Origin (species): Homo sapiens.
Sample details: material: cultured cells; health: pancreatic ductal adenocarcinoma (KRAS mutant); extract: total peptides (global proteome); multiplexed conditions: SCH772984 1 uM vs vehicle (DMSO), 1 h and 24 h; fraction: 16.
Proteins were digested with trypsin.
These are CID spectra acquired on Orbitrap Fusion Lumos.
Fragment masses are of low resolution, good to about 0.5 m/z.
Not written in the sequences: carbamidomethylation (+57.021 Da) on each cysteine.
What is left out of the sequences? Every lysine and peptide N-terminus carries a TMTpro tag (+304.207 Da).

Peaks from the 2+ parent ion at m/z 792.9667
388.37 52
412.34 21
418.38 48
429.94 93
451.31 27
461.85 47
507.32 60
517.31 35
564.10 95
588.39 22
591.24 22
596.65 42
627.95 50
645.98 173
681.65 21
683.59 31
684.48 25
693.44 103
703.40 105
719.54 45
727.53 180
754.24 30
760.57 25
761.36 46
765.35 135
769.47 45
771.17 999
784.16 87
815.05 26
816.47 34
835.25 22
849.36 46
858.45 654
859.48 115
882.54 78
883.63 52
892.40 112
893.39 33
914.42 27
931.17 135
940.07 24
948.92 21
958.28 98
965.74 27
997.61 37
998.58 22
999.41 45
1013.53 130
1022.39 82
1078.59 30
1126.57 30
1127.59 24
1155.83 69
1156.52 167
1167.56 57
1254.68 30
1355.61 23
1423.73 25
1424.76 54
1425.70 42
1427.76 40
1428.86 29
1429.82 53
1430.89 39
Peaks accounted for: y1 +K 451.31; y4 +CSA 769.47; y5 +I 882.54; y6 +D 997.61; y8 +GL 1167.56; b1 +L 418.38; b3 +GL 588.39; b4 +D 703.40; b5 +I 816.47; p-H2O^2+ 784.16; y5 iso1 883.63; y6 iso1 998.58
ID: LGLDICSAK (very likely, 90%)
Modifications: only the fixed ones
Chemical formula: C57[13C]14H123N13[15N]4O20S
Theoretical neutral mass: 1583.9202 Da
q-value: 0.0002
From protein: Trans-3-hydroxy-L-proline dehydratase (L3HYPDH, Q96EM0)